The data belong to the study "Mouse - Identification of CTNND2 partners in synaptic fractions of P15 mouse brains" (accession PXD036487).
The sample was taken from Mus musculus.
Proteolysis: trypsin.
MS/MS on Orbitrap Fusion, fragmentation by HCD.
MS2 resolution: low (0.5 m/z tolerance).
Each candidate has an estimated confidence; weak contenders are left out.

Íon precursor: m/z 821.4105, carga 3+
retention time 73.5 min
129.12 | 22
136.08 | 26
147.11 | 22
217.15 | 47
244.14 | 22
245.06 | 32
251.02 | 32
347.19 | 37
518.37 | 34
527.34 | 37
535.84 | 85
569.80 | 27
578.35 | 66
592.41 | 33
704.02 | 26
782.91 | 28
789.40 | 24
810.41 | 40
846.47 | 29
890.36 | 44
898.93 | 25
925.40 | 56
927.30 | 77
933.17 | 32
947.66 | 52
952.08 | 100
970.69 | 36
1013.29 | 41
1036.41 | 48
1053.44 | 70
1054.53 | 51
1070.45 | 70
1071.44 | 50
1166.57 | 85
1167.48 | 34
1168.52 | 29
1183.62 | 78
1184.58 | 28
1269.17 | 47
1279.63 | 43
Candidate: FGGSAHNITQGIILQDSNMMSLK [99%]
Modifications: none; Calculated monoisotopic mass: 2461.2094 Da; Matched intensity: 53%; Cleavages seen: 10 of 22; Protein match: Leucine zipper putative tumor suppressor 1 (Lzts1, P60853); Position in protein: 206-228; Measured neutral mass: 2461.210 Da; Order not shown by the fragments: F1-T9, Q10-G11, S17-N18, S21-L22
Matched peaks: y1-H2O (129.12), y1 (147.11), b3-H2O (244.14), y3 (347.19), b11²⁺ (535.84), b12²⁺ (592.41), y14²⁺ (789.40), y7 (810.41), y8 (925.40), b18²⁺ (927.30), y9 (1053.44), y9+i (1054.53), b11 (1070.45), b11+i (1071.44), y10 (1166.57), y10+i (1167.48), b12 (1183.62), b12+i (1184.58), y11 (1279.63)